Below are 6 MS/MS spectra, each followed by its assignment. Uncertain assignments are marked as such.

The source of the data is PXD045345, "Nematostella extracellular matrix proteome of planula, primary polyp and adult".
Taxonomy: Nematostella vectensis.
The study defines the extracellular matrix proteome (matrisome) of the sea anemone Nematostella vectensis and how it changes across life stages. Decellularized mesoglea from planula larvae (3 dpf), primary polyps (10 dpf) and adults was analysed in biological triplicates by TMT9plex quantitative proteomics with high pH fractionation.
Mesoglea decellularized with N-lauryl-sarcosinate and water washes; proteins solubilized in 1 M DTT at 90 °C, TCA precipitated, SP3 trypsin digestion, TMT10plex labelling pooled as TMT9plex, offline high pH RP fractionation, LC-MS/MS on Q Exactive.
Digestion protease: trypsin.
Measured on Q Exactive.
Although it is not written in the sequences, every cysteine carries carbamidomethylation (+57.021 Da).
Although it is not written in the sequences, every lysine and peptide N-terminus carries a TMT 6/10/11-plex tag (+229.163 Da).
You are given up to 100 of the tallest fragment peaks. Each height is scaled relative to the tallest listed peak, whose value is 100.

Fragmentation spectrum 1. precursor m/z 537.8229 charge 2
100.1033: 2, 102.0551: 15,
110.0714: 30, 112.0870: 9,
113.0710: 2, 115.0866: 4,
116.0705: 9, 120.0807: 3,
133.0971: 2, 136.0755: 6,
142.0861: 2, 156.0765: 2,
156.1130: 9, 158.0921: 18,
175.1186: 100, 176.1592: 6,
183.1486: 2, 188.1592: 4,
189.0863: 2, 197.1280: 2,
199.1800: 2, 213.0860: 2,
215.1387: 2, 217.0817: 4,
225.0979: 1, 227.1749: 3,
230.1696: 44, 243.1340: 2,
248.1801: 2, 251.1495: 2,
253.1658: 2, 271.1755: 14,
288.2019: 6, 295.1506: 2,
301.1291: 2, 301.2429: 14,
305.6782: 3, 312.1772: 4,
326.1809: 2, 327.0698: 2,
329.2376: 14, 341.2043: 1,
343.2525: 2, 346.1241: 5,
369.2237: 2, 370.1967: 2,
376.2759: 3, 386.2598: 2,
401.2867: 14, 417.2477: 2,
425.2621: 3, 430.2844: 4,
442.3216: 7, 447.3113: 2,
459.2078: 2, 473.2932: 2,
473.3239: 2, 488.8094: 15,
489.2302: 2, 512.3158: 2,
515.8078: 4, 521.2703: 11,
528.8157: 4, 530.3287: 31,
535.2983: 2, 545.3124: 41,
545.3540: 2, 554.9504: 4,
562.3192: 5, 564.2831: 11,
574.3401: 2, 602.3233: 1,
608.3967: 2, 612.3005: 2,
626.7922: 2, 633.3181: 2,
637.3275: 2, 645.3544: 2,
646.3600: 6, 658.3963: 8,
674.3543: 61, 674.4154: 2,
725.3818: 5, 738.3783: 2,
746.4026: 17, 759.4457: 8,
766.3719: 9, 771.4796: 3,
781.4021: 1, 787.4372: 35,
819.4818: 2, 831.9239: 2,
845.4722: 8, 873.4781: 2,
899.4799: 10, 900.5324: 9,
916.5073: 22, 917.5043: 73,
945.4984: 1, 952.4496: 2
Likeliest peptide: VTDEILR (very likely)
Fragment ions: 102.0551: Imm-E; 112.0870: Imm-R-17; 158.0921: y1-17; 175.1186: y1; 189.0863: int(TD-28); 199.1800: int(IL-28); 215.1387: int(EI-28); 217.0817: int(TD); 227.1749: int(IL); 230.1696: cleaved tag; 243.1340: int(EI); 271.1755: y2-17; 288.2019: y2; 301.2429: a1; 329.2376: b1; 346.1241: int(TDE); 401.2867: y3; 430.2844: b2; 459.2078: int(TDEI); 512.3158: y4-18; 528.8157: precursor-18^2; 530.3287: y4; 545.3124: b3; 645.3544: y5; 646.3600: a4; 674.3543: b4; 746.4026: y6; 759.4457: a5; 787.4372: b5

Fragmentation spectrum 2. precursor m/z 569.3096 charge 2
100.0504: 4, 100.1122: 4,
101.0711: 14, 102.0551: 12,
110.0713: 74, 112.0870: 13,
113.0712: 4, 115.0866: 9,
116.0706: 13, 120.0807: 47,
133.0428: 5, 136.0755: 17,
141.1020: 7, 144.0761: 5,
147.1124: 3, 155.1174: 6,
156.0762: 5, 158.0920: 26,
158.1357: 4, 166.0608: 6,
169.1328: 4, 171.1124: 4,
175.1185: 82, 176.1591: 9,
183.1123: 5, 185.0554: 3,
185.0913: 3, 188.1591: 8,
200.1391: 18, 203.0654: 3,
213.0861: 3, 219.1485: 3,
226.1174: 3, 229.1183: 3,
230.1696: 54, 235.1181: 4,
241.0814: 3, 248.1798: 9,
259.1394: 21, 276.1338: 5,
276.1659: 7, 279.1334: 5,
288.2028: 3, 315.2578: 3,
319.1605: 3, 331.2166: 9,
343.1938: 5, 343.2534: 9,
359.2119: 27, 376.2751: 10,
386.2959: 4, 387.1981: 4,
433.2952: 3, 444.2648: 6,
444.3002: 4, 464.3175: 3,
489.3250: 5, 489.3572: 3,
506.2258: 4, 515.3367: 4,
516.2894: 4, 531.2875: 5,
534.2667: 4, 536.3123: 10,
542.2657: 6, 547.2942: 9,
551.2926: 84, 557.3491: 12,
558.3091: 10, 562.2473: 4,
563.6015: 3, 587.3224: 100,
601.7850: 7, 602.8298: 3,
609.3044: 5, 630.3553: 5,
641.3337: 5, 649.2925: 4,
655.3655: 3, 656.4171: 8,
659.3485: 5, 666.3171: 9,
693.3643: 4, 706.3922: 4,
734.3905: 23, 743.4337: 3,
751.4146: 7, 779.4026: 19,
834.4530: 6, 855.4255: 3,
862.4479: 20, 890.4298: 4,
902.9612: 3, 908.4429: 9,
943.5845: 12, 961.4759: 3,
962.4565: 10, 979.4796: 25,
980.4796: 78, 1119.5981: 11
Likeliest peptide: ELDFQTR (very likely)
Fragment ions: 101.0711: Imm-Q; 102.0551: Imm-E; 112.0870: Imm-R-17; 120.0807: Imm-F; 158.0920: y1-17; 175.1185: y1; 229.1183: int(LD); 230.1696: cleaved tag; 259.1394: y2-17; 276.1338: int(FQ); 276.1659: y2; 331.2166: a1; 359.2119: b1; 387.1981: y3-17; 444.3002: a2; 534.2667: y4-17; 551.2926: y4; 587.3224: b3; 649.2925: y5-17; 666.3171: y5; 706.3922: a4; 734.3905: b4; 779.4026: y6; 834.4530: a5; 862.4479: b5

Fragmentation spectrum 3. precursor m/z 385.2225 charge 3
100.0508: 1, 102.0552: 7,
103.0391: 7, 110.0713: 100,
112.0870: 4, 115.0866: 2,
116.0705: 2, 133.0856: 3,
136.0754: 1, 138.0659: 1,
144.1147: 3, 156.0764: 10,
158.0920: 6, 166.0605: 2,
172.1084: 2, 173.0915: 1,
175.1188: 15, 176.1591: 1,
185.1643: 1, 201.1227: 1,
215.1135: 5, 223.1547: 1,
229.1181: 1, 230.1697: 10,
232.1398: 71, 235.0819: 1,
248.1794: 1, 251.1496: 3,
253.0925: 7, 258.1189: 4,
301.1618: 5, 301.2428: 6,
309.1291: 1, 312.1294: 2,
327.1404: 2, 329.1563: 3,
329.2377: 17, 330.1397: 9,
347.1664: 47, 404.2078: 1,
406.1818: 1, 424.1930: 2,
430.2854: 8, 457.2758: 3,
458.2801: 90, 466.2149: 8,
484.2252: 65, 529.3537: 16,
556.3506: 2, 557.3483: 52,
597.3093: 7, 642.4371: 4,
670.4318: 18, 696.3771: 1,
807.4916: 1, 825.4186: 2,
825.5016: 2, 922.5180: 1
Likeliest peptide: VLDIHGDR (toss-up); or VLDIHDGR (long shot)
Fragment ions under the best match: 110.0713: Imm-H; 112.0870: Imm-R-17; 158.0920: y1-17; 175.1188: y1; 201.1227: int(LD-28); 223.1547: int(IH-28); 229.1181: int(LD); 230.1697: cleaved tag; 251.1496: int(IH); 301.2428: a1; 329.1563: y3-18; 329.2377: b1; 330.1397: y3-17; 347.1664: y3; 404.2078: y7-18^2; 466.2149: y4-18; 484.2252: y4; 529.3537: a3; 557.3483: b3; 597.3093: y5; 642.4371: a4; 670.4318: b4; 807.4916: b5; 825.4186: y7

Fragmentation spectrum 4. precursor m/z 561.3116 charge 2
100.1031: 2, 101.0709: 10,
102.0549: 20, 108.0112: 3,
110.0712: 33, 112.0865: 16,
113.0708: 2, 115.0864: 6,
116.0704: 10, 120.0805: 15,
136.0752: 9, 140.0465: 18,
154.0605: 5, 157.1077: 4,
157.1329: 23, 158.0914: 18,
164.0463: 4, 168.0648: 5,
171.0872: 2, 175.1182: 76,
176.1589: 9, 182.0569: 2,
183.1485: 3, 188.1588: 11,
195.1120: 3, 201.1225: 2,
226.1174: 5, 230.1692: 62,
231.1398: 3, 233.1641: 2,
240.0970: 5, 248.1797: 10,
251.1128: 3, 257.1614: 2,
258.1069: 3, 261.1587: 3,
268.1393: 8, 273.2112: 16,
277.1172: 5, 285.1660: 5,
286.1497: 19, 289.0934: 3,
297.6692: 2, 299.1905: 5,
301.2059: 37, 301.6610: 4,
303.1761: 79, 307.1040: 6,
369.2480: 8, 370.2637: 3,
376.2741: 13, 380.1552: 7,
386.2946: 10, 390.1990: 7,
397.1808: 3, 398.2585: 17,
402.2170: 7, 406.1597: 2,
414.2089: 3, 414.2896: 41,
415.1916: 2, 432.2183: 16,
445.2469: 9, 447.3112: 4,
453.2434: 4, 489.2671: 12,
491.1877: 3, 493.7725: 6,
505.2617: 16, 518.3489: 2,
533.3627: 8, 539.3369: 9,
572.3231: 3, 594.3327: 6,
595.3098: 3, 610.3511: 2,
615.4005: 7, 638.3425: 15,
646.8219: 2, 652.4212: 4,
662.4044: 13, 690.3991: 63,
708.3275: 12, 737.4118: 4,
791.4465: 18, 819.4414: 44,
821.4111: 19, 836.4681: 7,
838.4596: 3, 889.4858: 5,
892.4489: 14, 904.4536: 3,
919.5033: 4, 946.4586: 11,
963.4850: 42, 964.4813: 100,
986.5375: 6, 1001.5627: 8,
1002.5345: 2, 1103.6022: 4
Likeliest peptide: ALFEEQR (toss-up)
Fragment ions: 101.0709: Imm-Q; 102.0549: Imm-E; 112.0865: Imm-R-17; 120.0805: Imm-F; 157.1077: y1-18; 158.0914: y1-17; 175.1182: y1; 230.1692: cleaved tag; 273.2112: a1; 285.1660: y2-18; 286.1497: y2-17; 301.2059: b1; 303.1761: y2; 386.2946: a2; 390.1990: int(LFE); 406.1597: int(FEE); 414.2089: y3-18; 414.2896: b2; 415.1916: y3-17; 432.2183: y3; 533.3627: a3; 662.4044: a4; 690.3991: b4; 708.3275: y5; 791.4465: a5; 819.4414: b5; 821.4111: y6

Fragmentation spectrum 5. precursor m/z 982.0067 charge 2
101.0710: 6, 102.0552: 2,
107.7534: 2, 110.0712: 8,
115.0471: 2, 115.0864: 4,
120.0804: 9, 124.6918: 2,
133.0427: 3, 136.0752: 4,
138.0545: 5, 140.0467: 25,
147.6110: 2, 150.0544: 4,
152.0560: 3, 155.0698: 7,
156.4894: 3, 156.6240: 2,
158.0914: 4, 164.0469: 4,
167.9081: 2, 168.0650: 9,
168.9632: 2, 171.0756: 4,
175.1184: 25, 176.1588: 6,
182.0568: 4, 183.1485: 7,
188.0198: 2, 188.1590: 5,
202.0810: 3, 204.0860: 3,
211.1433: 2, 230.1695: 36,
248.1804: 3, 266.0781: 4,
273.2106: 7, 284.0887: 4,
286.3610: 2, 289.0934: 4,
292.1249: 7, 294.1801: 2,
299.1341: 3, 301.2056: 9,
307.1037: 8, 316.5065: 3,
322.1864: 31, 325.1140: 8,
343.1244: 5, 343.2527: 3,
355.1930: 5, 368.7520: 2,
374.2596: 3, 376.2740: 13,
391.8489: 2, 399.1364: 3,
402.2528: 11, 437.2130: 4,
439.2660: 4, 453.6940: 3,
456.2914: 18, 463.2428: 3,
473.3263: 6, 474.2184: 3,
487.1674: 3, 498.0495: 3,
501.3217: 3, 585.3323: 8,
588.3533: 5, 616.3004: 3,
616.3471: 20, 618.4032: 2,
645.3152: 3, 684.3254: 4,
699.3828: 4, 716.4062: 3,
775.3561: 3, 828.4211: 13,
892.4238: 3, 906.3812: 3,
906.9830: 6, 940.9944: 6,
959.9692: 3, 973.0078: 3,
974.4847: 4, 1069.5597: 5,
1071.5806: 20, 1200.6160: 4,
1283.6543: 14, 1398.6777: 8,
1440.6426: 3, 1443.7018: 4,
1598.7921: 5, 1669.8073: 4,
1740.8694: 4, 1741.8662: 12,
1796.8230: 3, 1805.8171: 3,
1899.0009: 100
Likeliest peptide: none found

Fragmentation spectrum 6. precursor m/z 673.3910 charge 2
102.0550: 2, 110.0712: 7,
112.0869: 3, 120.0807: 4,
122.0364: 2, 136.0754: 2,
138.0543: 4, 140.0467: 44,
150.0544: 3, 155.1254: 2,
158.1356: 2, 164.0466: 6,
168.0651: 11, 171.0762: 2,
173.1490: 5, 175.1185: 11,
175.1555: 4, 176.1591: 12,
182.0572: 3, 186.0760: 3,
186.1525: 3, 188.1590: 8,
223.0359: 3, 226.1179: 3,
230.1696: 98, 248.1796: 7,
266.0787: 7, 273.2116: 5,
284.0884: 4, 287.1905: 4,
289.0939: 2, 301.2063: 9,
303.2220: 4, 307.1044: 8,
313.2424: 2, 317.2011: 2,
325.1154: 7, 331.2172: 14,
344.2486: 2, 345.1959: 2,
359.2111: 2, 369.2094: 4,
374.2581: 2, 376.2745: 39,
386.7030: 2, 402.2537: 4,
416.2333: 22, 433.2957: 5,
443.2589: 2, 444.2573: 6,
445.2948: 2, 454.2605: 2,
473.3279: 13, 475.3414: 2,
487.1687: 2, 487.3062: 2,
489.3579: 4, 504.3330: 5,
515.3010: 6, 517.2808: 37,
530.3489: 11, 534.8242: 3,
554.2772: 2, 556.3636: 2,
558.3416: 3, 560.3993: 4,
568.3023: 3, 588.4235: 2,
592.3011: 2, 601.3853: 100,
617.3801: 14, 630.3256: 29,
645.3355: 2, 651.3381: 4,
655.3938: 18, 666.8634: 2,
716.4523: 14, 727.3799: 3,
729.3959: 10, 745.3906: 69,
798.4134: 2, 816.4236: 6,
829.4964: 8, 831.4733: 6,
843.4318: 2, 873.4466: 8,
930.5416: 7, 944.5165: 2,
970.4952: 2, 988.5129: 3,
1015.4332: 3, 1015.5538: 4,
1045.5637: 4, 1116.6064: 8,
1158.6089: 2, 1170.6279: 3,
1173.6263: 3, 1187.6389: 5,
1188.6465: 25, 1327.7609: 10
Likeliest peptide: TADLDPQK (toss-up)
Fragment ions: 230.1696: cleaved tag; 303.2220: a1; 331.2172: b1; 374.2581: a2; 376.2745: y1; 402.2537: b2; 487.3062: y2-17; 504.3330: y2; 517.2808: b3; 601.3853: y3; 727.3799: b5-18; 745.3906: b5; 829.4964: y5; 944.5165: y6; 970.4952: b7; 1015.5538: y7